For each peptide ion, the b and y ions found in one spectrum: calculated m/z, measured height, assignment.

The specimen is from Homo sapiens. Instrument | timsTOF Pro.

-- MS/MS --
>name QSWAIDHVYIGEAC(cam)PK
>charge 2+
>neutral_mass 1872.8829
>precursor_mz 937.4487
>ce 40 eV
m/z (Th)	abundance	Annotation
475.233	161	y4
604.276	21	y5
937.445	1000	y8
937.453	271	b8
1213.600	23	b10

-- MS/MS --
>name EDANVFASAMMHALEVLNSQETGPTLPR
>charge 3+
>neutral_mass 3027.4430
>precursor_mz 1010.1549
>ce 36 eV
m/z (Th)	abundance	Annotation
245.077	364	b2
272.172	268	y2
385.256	610	y3
430.157	345	b4
486.303	294	y4
499.767	441	y9^2
529.225	719	b5
543.283	172	y10^2
583.356	211	y5
600.304	316	y11^2
640.378	422	y6
656.846	1000	y12^2
676.294	214	b6
688.292	361	b13^2
706.381	281	y13^2
741.425	629	y7
744.834	236	b14^2
747.331	297	b7
770.902	268	y14^2
809.355	243	b15^2
834.363	163	b8
858.890	204	b16^2
870.468	320	y8
905.400	252	b9
915.432	323	b17^2
972.453	240	b18^2
998.527	316	y9
1015.969	160	b19^2
1079.998	179	b20^2
1085.559	220	y10
1098.051	166	y20^2
1141.567	153	y21^2
1144.520	281	b21^2
1177.086	166	y22^2
1195.044	441	b22^2
1199.601	38	y11
1250.620	211	y23^2
1300.154	230	y24^2
1312.686	99	y12
1357.175	73	y25^2
1540.797	64	y14

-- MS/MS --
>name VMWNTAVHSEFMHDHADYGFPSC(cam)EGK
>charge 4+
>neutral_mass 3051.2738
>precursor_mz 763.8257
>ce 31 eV
m/z (Th)	abundance	Annotation
339.150	753	y6^2
417.195	591	b3
470.229	634	b8^2
493.208	437	y4
531.238	338	b4
580.240	493	y5
632.286	556	b5
677.292	570	y6
684.288	1000	y12^2
810.331	704	y14^2
824.361	451	y7
881.382	239	y8
949.385	331	y16^2
1004.925	591	b17^2
1114.968	887	b19^2
1125.952	655	y19^2
1159.472	394	y10
1175.486	437	y20^2

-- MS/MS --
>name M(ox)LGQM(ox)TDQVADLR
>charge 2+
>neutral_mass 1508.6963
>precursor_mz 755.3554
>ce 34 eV
m/z (Th)	abundance	Annotation
261.127	772	b2
288.203	631	y2
318.148	556	b3
403.230	427	y3
446.207	368	b4
474.267	1000	y4
573.336	766	y5
593.242	363	b5
694.290	953	b6
701.394	415	y6
809.317	526	b7
816.421	433	y7
917.469	515	y8
937.375	322	b8
1036.444	345	b9
1064.504	562	y9
1192.563	357	y10
1222.508	275	b11
1249.584	205	y11

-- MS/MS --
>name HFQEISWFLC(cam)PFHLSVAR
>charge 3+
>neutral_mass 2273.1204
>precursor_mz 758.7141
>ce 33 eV
m/z (Th)	abundance	Annotation
285.135	834	b2
345.224	1000	y3
413.193	280	b3
432.257	731	y4
463.764	548	y8^2
464.719	411	b7^2
538.253	566	b8^2
542.236	274	b4
543.779	909	y9^2
545.341	491	y5
600.321	51	y10^2
655.320	257	b5
674.811	657	b10^2
682.399	520	y6
742.352	714	b6
766.895	606	y12^2
810.411	680	y13^2
829.468	366	y7
866.953	469	y14^2
926.521	360	y8
928.431	686	b7
995.504	440	y16^2
1014.993	509	b16^2
1069.038	406	y17^2
1075.500	543	b8
1086.551	640	y9
1188.584	200	b9
1199.635	406	y10
1348.614	292	b10

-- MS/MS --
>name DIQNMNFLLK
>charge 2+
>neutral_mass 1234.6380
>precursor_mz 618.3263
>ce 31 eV
m/z (Th)	abundance	Annotation
229.118	633	b2
373.281	521	y3
471.220	351	b4
520.349	255	y4
634.392	502	y5
716.303	85	b6
765.433	228	y6
879.476	1000	y7
1007.534	259	y8

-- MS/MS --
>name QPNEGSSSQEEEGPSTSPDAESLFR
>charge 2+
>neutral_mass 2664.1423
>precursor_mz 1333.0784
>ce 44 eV
m/z (Th)	abundance	Annotation
722.383	842	y6
787.322	728	b8
934.463	105	y8
1021.495	202	y9
1122.543	614	y10
1173.465	1000	b11